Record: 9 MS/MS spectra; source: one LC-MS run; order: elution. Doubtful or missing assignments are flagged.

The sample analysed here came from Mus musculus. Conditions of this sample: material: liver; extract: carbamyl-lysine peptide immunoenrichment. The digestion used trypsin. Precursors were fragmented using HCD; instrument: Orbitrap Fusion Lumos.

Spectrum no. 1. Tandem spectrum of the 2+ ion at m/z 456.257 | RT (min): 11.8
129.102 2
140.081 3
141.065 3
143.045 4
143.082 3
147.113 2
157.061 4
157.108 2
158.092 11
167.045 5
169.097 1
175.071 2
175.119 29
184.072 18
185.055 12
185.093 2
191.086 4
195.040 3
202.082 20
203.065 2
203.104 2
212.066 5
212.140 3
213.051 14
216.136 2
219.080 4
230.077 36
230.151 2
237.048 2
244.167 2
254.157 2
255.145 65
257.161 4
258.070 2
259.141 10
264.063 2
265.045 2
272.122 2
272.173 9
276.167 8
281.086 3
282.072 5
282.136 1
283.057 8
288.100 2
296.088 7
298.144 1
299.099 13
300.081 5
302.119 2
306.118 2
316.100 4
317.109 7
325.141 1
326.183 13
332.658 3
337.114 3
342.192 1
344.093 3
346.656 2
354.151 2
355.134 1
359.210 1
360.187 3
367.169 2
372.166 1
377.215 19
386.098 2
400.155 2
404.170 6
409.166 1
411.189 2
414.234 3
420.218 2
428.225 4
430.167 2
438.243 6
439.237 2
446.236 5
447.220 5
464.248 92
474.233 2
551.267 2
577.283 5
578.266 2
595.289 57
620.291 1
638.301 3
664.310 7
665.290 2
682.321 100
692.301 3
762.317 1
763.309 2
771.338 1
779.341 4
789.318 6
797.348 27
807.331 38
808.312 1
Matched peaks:
- 157.108: y(1)-H2O+
- 158.092: y(1)-NH3+
- 175.119: y(1)+
- 259.141: y(2)-NH3+
- 276.167: y(2)+
- 359.210: y(3)-H2O+
- 360.187: y(3)-NH3+
- 377.215: y(3)+
- 446.236: y(4)-H2O+
- 447.220: y(4)-NH3+
- 464.248: y(4)+
Leading candidate: KRYSTTR
Confidence in the match: 0.40

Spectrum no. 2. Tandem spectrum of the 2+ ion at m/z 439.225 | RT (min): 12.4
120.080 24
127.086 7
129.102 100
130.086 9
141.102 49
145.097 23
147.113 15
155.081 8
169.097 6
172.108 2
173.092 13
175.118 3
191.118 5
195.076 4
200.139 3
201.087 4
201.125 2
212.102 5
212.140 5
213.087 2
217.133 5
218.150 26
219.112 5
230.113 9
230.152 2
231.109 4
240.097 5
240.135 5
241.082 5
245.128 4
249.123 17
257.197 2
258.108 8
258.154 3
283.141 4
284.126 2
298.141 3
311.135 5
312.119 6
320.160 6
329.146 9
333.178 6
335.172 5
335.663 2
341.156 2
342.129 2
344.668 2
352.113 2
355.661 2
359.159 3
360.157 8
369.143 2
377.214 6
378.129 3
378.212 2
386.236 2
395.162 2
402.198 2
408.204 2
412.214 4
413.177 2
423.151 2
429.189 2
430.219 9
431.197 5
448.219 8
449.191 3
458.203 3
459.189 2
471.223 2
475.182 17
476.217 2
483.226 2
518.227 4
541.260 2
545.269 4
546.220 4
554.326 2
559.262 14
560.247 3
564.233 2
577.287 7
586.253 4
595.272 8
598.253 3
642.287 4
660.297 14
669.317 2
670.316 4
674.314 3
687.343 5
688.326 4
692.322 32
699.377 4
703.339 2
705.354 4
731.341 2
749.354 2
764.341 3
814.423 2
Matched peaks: no assignments
Leading candidate: unidentified

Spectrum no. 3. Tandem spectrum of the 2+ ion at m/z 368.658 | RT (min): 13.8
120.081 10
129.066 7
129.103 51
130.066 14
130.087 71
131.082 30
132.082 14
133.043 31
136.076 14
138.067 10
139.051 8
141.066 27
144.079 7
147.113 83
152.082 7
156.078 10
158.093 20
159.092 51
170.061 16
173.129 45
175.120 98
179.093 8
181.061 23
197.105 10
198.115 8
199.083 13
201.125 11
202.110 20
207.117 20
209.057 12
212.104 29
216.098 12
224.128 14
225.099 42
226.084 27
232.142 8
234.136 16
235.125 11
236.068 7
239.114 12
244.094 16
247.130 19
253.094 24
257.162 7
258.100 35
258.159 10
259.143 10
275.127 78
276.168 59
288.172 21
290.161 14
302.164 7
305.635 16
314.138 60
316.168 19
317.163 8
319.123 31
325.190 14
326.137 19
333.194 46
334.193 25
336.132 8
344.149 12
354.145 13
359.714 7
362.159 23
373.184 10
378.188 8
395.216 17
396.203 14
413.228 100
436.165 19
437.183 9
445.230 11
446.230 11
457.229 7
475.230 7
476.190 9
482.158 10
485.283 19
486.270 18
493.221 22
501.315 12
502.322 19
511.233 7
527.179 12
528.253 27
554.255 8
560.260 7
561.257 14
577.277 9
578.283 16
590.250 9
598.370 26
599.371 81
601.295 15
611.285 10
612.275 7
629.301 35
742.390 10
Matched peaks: no assignments
Leading candidate: none found

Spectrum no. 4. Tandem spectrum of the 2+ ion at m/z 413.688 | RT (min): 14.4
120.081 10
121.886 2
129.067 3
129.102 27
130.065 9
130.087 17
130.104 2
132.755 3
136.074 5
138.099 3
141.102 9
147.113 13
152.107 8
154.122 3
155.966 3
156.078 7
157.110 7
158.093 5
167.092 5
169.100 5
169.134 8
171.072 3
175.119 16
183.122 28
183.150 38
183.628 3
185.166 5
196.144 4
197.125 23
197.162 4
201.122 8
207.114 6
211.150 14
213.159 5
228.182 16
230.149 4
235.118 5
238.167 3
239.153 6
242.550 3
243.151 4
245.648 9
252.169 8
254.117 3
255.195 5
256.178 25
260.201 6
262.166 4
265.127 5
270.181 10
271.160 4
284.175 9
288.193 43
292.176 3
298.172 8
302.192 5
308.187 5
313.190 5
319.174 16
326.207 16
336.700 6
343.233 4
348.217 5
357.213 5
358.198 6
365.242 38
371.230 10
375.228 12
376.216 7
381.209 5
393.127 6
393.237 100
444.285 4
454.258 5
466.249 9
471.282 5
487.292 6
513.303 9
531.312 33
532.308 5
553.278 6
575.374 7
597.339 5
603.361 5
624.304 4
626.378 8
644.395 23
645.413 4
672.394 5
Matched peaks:
- 120.081: immonium F
- 157.110: y(1)-H2O+
- 158.093: y(1)-NH3+
- 175.119: y(1)+
- 319.174: y(3)+
- 466.249: y(4)+
- 553.278: y(5)+
Leading candidate: EGSSFSGR
Confidence in the match: 0.50

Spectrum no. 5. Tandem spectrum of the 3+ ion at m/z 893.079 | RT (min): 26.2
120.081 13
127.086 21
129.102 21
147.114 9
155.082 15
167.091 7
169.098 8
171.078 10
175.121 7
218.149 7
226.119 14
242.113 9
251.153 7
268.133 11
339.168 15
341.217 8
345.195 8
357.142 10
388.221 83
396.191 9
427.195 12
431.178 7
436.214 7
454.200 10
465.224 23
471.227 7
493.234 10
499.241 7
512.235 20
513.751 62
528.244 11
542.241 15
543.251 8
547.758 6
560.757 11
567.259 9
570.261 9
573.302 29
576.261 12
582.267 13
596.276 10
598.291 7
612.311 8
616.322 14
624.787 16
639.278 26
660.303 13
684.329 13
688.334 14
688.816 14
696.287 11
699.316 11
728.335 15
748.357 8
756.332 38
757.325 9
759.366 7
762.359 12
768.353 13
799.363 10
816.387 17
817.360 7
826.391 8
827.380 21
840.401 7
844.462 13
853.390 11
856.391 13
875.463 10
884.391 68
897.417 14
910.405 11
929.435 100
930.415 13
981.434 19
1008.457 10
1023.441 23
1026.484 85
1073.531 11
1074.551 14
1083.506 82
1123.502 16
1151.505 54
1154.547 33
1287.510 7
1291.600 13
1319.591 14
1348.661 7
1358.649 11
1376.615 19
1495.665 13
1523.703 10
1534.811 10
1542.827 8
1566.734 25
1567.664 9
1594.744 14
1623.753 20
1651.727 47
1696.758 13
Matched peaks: no assignments
Leading candidate: no reliable match

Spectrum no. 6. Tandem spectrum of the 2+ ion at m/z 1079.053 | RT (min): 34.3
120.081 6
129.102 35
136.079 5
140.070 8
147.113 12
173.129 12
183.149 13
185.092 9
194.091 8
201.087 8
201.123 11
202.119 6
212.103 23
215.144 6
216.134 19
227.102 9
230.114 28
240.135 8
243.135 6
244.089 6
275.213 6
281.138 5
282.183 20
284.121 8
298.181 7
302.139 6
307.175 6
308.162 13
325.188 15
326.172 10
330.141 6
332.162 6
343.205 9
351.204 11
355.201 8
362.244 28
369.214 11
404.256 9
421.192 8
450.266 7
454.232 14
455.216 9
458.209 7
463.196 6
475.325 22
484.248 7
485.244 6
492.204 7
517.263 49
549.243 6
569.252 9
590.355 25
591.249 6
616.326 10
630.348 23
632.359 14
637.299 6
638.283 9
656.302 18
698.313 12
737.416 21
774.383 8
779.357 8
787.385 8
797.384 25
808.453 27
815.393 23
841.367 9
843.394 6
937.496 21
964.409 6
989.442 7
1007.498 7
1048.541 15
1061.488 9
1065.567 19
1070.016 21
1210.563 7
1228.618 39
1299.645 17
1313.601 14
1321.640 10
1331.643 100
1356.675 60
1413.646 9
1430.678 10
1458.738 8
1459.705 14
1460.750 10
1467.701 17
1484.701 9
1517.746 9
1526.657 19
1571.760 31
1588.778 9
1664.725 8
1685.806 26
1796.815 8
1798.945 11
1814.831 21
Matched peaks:
- 129.102: y(1)-H2O+
- 147.113: y(1)+
- 173.129: a(2)+
- 201.123: b(2)+
- 240.135: b(3)-H2O+
- 282.183: internal PIA
- 369.214: internal GTPI
- 517.263: y(5)+
- 616.326: y(6)+
- 808.453: b(9)-H2O+
- 1331.643: y(14)+
- 1517.746: y(16)+
- 1571.760: y(17)-NH3+
- 1588.778: y(17)+
Leading candidate: TVGTPIASVPGSTNTGTVPGSEK
Confidence in the match: 0.90
Formula: C91H153N25O35 | Calculated mass: 2156.0961 Da | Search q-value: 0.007 | Species: Mus musculus | Order not shown by the fragments: T1-V2, G3-I6, S8-V9, P10-T17, P19-E22

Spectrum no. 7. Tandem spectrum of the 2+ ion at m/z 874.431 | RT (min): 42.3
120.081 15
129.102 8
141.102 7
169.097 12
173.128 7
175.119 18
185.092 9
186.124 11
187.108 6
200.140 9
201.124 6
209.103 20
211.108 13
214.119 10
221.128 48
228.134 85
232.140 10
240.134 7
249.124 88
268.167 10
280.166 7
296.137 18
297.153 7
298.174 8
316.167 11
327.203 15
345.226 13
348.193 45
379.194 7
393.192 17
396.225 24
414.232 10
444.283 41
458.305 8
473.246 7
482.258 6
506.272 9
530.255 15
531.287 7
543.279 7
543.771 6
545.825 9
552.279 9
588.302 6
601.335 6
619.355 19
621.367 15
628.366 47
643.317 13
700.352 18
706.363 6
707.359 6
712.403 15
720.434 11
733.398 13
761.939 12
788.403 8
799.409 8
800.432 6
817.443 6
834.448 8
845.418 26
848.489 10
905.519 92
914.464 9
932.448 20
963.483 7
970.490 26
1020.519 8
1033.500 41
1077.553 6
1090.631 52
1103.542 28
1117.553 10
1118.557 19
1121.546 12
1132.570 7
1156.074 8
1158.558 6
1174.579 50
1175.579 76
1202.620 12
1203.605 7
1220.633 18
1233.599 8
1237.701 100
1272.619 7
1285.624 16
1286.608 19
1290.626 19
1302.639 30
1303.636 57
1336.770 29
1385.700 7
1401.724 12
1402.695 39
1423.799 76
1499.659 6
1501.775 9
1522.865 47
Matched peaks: no assignments
Leading candidate: no confident match

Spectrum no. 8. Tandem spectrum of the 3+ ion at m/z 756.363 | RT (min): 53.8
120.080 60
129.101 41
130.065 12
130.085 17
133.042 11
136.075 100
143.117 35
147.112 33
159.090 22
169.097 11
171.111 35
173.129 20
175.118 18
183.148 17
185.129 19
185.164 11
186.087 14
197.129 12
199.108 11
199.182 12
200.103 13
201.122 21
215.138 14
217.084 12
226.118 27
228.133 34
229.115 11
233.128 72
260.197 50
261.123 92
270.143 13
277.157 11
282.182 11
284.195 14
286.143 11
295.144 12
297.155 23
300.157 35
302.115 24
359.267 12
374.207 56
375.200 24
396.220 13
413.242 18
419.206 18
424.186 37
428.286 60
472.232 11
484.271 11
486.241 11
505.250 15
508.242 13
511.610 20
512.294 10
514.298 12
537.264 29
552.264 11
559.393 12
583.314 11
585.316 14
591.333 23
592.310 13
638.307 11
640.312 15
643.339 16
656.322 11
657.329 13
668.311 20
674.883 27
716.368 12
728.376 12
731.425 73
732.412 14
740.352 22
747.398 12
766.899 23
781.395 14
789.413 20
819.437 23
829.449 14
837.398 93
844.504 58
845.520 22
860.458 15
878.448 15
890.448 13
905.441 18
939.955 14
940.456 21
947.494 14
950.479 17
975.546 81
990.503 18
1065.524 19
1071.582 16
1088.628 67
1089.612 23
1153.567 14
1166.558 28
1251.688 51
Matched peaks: no assignments
Leading candidate: unknown

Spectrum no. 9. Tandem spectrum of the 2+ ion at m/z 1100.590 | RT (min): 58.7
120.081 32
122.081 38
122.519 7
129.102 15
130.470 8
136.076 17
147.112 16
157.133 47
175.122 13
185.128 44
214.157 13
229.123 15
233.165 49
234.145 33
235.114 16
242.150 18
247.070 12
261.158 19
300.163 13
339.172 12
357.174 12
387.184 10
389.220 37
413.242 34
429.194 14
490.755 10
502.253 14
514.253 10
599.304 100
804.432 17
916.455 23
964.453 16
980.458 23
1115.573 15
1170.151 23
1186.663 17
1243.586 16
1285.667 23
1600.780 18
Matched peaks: no assignments
Leading candidate: unknown